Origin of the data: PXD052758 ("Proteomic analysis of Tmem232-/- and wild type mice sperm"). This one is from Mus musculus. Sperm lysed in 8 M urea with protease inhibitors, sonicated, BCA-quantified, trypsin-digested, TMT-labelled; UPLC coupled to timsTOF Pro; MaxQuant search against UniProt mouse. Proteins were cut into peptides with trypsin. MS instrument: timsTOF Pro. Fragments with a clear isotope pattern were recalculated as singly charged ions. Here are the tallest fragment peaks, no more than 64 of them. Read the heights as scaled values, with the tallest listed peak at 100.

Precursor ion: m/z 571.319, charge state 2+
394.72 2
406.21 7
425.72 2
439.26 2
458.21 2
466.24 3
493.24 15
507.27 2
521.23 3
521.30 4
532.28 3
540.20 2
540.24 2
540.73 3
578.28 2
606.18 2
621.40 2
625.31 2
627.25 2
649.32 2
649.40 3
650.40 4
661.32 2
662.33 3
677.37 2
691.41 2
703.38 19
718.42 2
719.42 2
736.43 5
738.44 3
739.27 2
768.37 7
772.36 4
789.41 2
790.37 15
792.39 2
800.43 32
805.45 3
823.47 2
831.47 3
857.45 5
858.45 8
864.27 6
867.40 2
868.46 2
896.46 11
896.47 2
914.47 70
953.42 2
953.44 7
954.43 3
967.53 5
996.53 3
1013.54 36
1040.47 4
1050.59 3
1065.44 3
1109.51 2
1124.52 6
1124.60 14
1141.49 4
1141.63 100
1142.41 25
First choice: KVGGPPLSC(cam)VK
Confidence: firm
Modifications: carbamidomethylation on C9
Molecular formula: C50H88N14O14S
Calculated monoisotopic mass: 1140.6325 Da
Share of listed intensity explained: 61%
Source protein: Lactotransferrin (Ltf, P08071)
Residues: 46-56
Protein's organism: Mus musculus
Neutral mass: 1140.623 Da
Order taken from the database: P6-L7, V10-K11
Interpreted peaks:
- 406.21: y3
- 439.26: b5
- 458.21: internal-PLSC(cam)
- 493.24: y4
- 507.27: y10(2+)
- 621.40: a7
- 649.40: b7
- 703.38: y6
- 718.42: b8-H2O
- 736.43: b8
- 800.43: y7
- 857.45: y8
- 868.46: a9
- 896.47: b9
- 914.47: y9
- 996.53: y10-NH3
- 1013.54: y10
- 1141.63: precursor